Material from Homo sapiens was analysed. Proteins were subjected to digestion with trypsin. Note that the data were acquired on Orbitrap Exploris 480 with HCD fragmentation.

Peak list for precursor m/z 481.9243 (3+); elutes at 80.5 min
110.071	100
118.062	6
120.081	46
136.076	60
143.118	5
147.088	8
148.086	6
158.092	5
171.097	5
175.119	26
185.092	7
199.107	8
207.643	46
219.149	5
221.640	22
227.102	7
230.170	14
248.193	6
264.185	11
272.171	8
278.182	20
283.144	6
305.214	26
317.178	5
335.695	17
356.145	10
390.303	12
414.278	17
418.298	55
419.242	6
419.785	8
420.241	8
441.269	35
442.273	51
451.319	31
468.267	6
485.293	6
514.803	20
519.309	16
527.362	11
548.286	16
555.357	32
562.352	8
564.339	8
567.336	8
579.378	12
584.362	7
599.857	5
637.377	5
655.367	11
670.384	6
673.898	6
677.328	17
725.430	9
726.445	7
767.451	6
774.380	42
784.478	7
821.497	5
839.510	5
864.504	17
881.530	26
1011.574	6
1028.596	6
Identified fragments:
| m/z | ion |
|---|---|
| 110.071 | immonium H |
| 158.092 | y1-NH3 |
| 175.119 | y1 |
| 221.640 | b1++ |
| 278.182 | b2++ |
| 305.214 | intact tag |
| 335.695 | b3++ |
| 356.145 | int PEE |
| 414.278 | a1 |
| 419.242 | y3 |
| 442.273 | b1 |
| 527.362 | a2 |
| 548.286 | y4 |
| 555.357 | b2 |
| 670.384 | b3 |
| 677.328 | y5 |
| 774.380 | y6 |
Matches:
#1 [TMTpro]-HLDPEEMIR (almost certain, 99%)
Modified residues: a TMTpro tag on the N-terminus; Monoisotopic mass: 1442.7512 Da; Explained intensity: 41%; Bonds covered: 7 of 8; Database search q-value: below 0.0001; From protein: Transcription elongation factor A protein-like 8 (TCEAL8, Q8IYN2); Protein positions: 69-77; Stretches of unproven order: M7-I8